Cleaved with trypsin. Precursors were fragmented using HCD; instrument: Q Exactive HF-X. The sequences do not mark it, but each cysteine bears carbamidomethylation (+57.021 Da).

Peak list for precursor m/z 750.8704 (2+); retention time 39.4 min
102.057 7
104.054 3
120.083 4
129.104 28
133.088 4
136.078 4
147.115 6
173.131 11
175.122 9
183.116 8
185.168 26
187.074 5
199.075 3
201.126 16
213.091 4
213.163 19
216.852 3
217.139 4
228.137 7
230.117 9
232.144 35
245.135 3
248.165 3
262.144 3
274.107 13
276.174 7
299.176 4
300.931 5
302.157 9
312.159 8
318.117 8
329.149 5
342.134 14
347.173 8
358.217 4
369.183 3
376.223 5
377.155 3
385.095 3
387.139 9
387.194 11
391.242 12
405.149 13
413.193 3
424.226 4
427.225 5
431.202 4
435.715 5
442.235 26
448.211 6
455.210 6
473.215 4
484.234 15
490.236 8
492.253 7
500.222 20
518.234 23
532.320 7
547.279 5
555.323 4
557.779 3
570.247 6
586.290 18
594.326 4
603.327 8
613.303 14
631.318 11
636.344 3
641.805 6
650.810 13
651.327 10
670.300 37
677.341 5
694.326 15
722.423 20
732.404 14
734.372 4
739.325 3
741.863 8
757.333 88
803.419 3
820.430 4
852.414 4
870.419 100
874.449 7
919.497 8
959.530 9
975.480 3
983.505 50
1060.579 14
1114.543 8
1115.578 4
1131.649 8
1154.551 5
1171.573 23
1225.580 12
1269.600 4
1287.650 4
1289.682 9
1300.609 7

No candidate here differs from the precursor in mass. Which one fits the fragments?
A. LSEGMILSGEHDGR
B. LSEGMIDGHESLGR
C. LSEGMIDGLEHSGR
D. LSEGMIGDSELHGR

A, which is LSEGMILSGEHDGR. b and y ions matched: 23 for A, 18 for B, 18 for C and 18 for D.

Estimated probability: 0.99
Ion assignments: 102.06 [immonium E]; 104.05 [immonium M]; 173.13 [a2]; 175.12 [y1]; 183.12 [b2-H2O]; 187.07 [EG internal]; 201.13 [b2]; 217.14 [MI-CO internal]; 232.14 [y2]; 245.14 [MI internal]; 274.11 [SEG internal]; 302.16 [GMI internal]; 312.16 [b3-H2O]; 318.12 [EGM internal]; 347.17 [y3]; 369.18 [b4-H2O]; 387.19 [b4]; 405.15 [SEGM internal]; 431.20 [EGMI internal]; 435.72 [y8 2+]; 484.23 [y4]; 490.24 [a5]; 492.25 [y9 2+]; 500.22 [b5-H2O]; 518.23 [b5]; 557.78 [y10 2+]; 586.29 [y11 2+]; 603.33 [a6]; 613.30 [b6-H2O]; 631.32 [b6]; 641.81 [y12-H2O 2+]; 650.81 [y12 2+]; 670.30 [y6]; 694.33 [y13 2+]; 739.33 [y7-H2O]; 741.86 [precursor-H2O 2+]; 757.33 [y7]; 852.41 [y8-H2O]; 870.42 [y8]; 983.51 [y9]; 1114.54 [y10]; 1154.55 [b11]; 1171.57 [y11]; 1269.60 [b12]; 1300.61 [y12]